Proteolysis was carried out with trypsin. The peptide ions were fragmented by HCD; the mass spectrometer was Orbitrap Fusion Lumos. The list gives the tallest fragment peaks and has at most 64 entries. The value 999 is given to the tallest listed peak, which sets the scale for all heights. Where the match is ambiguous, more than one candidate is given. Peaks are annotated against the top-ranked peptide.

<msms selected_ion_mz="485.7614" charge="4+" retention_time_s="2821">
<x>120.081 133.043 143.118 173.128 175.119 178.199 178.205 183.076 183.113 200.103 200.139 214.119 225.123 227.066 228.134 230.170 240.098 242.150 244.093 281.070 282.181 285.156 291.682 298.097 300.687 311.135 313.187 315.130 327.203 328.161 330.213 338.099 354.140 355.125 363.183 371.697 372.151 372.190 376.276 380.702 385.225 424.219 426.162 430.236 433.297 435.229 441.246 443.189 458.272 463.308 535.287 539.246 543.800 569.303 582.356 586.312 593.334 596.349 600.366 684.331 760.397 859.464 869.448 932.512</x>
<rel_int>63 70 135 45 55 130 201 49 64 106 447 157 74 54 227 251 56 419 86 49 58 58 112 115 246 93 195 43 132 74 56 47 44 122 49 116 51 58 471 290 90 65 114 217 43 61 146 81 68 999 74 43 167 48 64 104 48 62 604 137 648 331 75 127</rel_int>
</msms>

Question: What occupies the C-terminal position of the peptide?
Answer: Lysine [K].

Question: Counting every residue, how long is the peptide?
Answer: Number of residues: 15.

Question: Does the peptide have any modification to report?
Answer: Yes, this peptide has carbamidomethylation on C12 and a TMT 6/10/11-plex tag on K15.

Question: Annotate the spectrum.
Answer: 463.308 y2; 760.397 y4; 600.366 y3; 376.276 y1; 200.139 int NI-CO; 242.150 b2; 859.464 y5; 380.702 y4 2+; 230.170 whole tag; 300.687 y3 2+; 228.134 int NI; 430.236 y5 2+; 313.187 b3; 543.800 y7 2+; 214.119 int VN; 441.246 b4; 684.331 b6; 327.203 int VNI; 371.697 y4-H2O 2+; 298.097 int C[+57.0215]H; 291.682 y3-H2O 2+; 200.103 int QA; 244.093 int QD; 443.189 int AQQD; 225.123 b2-NH3; 328.161 int QAQ; 535.287 y7-NH3 2+; 133.043 imm. C(cam); 424.219 b4-NH3; 582.356 y3-H2O; 372.190 y4-NH3 2+; 285.156 int AVN; 372.151 int QQD; 593.334 y8 2+; 569.303 b5; 315.130 int QDA

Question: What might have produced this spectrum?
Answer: LQAQQDAVNIVC[+57.0215]HSK[+229.1629]
Confidence: 0.99

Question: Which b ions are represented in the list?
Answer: b2, b3, b4, b5 and b6.

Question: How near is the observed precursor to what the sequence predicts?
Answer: A theoretical m/z of 485.7610 puts the error at +0.9 ppm.

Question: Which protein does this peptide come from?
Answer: 26S proteasome non-ATPase regulatory subunit 4 (Psmd4, O35226), residues 26 to 40.

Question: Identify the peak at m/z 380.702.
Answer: m/z 380.702 is due to y4 2+, that is, the last 4 residues (CHSK), charge 2+.